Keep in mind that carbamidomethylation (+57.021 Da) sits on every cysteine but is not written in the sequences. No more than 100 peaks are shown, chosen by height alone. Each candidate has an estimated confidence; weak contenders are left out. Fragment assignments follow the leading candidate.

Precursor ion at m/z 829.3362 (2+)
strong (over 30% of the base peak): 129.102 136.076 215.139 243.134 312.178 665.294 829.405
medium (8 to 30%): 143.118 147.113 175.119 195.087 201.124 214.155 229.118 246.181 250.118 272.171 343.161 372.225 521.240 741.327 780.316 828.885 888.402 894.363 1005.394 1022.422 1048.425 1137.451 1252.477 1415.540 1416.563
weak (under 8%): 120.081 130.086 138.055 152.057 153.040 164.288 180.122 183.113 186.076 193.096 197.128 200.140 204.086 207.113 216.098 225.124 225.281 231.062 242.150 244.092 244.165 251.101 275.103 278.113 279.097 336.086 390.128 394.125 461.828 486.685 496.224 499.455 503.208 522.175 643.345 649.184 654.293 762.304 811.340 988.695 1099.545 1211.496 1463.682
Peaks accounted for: [(147.113, "y1"), (246.181, "y2"), (521.240, "y4"), (665.294, "y6"), (780.316, "y7"), (894.363, "y8"), (1022.422, "y9"), (1252.477, "y11"), (1415.540, "y12"), (243.134, "b2"), (129.102, "y1-H2O"), (130.086, "y1-NH3"), (762.304, "y7-H2O"), (1005.394, "y9-NH3"), (225.124, "b2-H2O"), (215.139, "a2"), (216.098, "DQ-CO internal"), (231.062, "DD internal"), (244.092, "DQ internal"), (251.101, "YD-CO internal"), (279.097, "YD internal"), (394.125, "YDD internal"), (136.076, "Y immonium")]
Assignment: IEYDDQNDGSCDVK, 99%
PTMs: only the fixed ones; Calculated mass: 1656.6573 Da; Mass error: +0.3 ppm; Matched intensity: 47%; Backbone bonds with an ion: 9 of 13; From protein: Filamin-B (Flnb, Q80X90); Organism: Mus musculus; Stretches of unproven order: I1-E2, G9-S10, C11-D12

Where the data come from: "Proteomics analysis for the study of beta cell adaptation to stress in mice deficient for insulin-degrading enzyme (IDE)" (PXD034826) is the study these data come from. The origin of the sample is Mus musculus. Sample conditions: strain: NOD; material: pancreatic islets. Digestion protease: trypsin. Instrument for these spectra: timsTOF. Fragment m/z values are singly charged equivalents where a charge could be assigned, and as recorded otherwise.